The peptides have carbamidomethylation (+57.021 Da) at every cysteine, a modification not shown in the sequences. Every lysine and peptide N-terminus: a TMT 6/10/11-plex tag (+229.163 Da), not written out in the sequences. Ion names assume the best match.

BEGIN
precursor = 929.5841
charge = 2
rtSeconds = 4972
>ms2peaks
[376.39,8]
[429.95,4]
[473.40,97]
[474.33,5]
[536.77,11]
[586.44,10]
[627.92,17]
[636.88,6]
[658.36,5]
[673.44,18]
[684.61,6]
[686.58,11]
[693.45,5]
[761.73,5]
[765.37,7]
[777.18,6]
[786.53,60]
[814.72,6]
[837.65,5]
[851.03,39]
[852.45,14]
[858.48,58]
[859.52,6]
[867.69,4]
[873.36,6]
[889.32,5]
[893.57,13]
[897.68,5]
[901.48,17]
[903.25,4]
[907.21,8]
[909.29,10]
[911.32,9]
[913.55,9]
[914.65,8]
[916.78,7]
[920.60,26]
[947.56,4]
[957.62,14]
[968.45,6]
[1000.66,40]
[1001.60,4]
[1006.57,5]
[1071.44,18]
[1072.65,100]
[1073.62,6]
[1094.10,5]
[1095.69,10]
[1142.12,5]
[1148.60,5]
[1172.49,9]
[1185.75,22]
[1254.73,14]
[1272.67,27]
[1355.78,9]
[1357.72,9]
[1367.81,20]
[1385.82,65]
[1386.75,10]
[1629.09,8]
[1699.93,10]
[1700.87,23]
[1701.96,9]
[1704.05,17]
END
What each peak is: y1 (376.39); y2 (473.40); y3 (586.44); y4 (673.44); y5 (786.53); y6 (901.48); y7 (1000.66); b2 (686.58); b4 (858.48); b5 (957.62); b6 (1072.65); b6^2 (536.77); b7 (1185.75); b8 (1272.67); b8^2 (636.88); b9 (1385.82); b9^2 (693.45); b8-18 (1254.73); b9-18 (1367.81); a2 (658.36); prec-18^2 (920.60); y2 13C (474.33); b4 13C (859.52); y7 13C (1001.60); b6 13C (1073.62); b9 13C (1386.75)
Candidate sequences: {"VKGDVDISLPK": 0.99}
PTMs: only the fixed ones | Elemental formula: C76[13C]12H151N16[15N]3O23 | Calculated mass: 1857.1544 Da | Intensity explained: 65% | Cleavages seen: 8 of 10 | Source protein: Neuroblast differentiation-associated protein AHNAK (AHNAK, Q09666) | Precursor neutral mass: 1857.154 Da

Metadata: Sample origin: Homo sapiens. The sample: fraction: 17. The proteins underwent trypsin digestion. MS/MS on Orbitrap Fusion Lumos, fragmentation by CID. Fragment tolerance: 0.5 m/z.